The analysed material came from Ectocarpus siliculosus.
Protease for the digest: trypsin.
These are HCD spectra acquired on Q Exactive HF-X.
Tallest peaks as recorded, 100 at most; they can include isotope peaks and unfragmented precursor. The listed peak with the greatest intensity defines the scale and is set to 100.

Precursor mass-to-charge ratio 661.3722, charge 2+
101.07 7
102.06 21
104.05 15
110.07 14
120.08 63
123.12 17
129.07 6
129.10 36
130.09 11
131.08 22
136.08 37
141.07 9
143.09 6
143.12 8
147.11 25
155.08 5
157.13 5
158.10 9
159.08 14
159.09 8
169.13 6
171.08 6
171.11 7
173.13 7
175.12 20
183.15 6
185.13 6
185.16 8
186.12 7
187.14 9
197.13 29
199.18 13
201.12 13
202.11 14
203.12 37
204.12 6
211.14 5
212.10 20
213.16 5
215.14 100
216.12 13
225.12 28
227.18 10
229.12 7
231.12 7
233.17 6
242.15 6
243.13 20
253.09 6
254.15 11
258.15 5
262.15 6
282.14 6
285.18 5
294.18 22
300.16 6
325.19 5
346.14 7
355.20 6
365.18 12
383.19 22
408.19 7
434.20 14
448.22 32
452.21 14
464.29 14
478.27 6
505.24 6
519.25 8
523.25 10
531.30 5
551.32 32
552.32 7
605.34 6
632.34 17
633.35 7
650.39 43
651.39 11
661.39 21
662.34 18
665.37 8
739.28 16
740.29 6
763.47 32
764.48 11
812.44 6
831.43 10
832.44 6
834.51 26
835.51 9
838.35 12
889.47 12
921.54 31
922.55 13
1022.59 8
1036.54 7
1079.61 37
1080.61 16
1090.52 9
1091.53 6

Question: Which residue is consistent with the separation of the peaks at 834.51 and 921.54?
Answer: The match is serine (S): gap 87.03, residue mass 87.03.

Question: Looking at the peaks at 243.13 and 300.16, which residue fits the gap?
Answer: The step is 57.03; glycine (G) has residue mass 57.02 and matches it.

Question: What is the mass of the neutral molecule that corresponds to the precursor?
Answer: With 1.00728 as the proton mass, (m/z − 1.00728) × 2 = 1320.730 Da.

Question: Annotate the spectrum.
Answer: y1 +K 147.11, y2 +F 294.18, y4 +GL 464.29, y5 +S 551.32, y6 +V 650.39, y7 +I 763.47, y8 +A 834.51, y9 +S 921.54, y10 +T 1022.59, y11 +G 1079.61, b2 +EL 243.13, b3 +G 300.16, y1-H2O 129.10, y1-NH3 130.09, y11-H2O(2+) 531.30, b2-H2O 225.12, b3-H2O 282.14, b4-H2O 383.19, a1 102.06, a2 215.14, internal GT-CO 131.08, internal GT-H2O 141.07, internal LG-CO 143.12, internal AI-CO 157.13, internal GT 159.08, internal LG 171.11, internal AI 185.13, internal IV-CO 185.16, internal IV 213.16, internal SGL 258.15, F immonium 120.08, y5 13C 552.32, y6 13C 651.39, y7 13C 764.48, y8 13C 835.51, y9 13C 922.55, y11 13C 1080.61

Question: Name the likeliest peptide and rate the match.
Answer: ELGTSAIVSGLFK
Certainty: very high
Competing matches: n/a